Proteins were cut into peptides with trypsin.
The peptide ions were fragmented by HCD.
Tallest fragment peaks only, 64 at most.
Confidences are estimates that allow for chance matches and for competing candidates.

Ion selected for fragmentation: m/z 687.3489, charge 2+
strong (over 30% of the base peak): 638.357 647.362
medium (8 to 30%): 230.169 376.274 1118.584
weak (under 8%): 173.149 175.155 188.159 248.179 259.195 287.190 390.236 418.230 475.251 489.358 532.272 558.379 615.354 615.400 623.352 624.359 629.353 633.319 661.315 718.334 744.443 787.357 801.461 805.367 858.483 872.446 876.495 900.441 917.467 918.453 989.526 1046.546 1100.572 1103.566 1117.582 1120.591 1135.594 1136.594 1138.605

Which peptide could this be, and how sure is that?
[TMT6plex]-GMGGEGS[Phospho]LK[TMT6plex] [very strong]

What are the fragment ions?
y1 = 376.27 | y2 = 489.36 | b1 = 287.19 | b2 = 418.23 | b3 = 475.25 | b4 = 532.27 | b5 = 661.32 | b6 = 718.33 | y3-H3PO4 = 558.38 | y4-H3PO4 = 615.40 | y5-H3PO4 = 744.44 | y6-H3PO4 = 801.46 | y7-H3PO4 = 858.48 | y8-H3PO4 = 989.53 | b7-H3PO4 = 787.36 | b8-H3PO4 = 900.44 | a1 = 259.20 | a2 = 390.24 | a5 = 633.32 | precursor-H3PO4^2 = 638.36 | whole tag = 230.17

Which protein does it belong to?
ABC transporter domain-containing protein (CHLRE_14g618400v5, A0A2K3CXR7), residues 676 to 684.

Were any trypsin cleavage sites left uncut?
Count: 0.

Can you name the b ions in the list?
b1, b2, b3, b4, b5 and b6.

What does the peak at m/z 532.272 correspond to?
The peak at m/z 532.272 is assigned to b4, which represents the first 4 residues (GMGG), charge 1+.